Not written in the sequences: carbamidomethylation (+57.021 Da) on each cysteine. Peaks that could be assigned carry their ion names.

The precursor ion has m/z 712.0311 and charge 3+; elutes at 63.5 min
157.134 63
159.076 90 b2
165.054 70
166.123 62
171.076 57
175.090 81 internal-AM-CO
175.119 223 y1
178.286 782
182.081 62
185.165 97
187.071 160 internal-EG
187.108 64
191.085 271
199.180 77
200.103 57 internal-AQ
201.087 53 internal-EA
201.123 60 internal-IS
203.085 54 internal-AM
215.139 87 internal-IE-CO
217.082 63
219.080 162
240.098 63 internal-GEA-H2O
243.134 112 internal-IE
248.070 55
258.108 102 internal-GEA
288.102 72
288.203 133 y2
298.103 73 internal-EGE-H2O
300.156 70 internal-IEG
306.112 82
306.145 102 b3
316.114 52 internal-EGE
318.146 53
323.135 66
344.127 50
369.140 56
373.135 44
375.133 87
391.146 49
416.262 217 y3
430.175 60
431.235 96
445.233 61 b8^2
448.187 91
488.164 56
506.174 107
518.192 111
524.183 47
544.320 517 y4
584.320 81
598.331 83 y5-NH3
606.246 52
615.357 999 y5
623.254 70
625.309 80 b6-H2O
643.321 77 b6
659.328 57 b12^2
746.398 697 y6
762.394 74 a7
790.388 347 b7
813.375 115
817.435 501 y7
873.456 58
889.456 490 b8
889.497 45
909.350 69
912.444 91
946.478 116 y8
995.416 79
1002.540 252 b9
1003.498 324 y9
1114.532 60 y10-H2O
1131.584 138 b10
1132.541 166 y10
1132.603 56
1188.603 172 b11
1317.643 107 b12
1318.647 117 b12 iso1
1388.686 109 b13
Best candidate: TGFISHFVIEGEAMAQQLR, probability 99%
Elemental formula: C95H148N26O28S
Monoisotopic mass: 2133.0677 Da
Error: +1.8 ppm
Matched intensity: 66%
Cleavages seen: 15 of 18
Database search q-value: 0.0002
Protein match: HTH-type transcriptional regulator MalT (malT, Q8X701)
Protein's organism: Escherichia coli
Neutral mass: 2133.071 Da
Residues the ladder does not order: T1-G2, I4-H6

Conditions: The sample was obtained from Escherichia coli. Sample conditions: run type: fraction series; strain: K12; material: affinity pull-down eluate from cell lysate; genotype: SPA-tagged nusG; treatment: anti-FLAG pull-down, bait NusG; extract: sulfo-SDA crosslinked tryptic peptides, peptide size exclusion fraction; fraction: SEC fraction 08. Protease: trypsin. What were the spectra measured on? Orbitrap Fusion Lumos.